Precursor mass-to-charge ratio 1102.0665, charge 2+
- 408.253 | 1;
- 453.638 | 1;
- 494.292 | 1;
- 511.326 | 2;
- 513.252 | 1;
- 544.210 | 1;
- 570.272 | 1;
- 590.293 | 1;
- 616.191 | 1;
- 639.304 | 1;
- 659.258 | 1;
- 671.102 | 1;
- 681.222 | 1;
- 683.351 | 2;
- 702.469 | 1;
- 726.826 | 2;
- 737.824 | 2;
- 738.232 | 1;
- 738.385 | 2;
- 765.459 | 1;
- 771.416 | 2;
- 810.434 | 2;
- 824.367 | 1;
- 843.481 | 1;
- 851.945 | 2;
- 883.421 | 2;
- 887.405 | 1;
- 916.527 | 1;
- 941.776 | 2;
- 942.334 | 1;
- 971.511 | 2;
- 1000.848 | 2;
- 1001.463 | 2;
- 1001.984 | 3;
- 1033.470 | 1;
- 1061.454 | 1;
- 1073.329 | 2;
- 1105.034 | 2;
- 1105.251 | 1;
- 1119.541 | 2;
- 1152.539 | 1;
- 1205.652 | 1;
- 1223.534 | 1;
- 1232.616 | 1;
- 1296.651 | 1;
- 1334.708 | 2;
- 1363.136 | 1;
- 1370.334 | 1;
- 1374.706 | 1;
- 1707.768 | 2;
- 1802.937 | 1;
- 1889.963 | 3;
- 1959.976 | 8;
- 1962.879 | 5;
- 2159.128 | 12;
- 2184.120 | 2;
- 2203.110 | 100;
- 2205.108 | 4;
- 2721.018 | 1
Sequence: LPETELGEYSLGGYSISFLK [probable]
Modifications: none | Calculated monoisotopic mass: 2202.1096 Da | Mass error: +4.0 ppm | Intensity explained: 53% | Bond coverage: 6 of 19 | Species: Homo sapiens | Observed mass: 2202.118 Da | Residues whose order the peaks leave open: L1-E5, G7-E8, Y9-S10, G12-I16, S17-K20
Labelled peaks: 494.292 (y(4)) | 570.272 (b(5)) | 683.351 (b(6)) | 971.511 (y(9)) | 1119.541 (b(10)) | 1232.616 (b(11)) | 1334.708 (y(12)) | 2203.110 (precursor)

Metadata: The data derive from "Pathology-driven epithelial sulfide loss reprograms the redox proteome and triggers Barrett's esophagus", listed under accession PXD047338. Source species: Homo sapiens. Protease for the digest: trypsin. Tandem mass spectra were obtained on timsTOF Pro 2.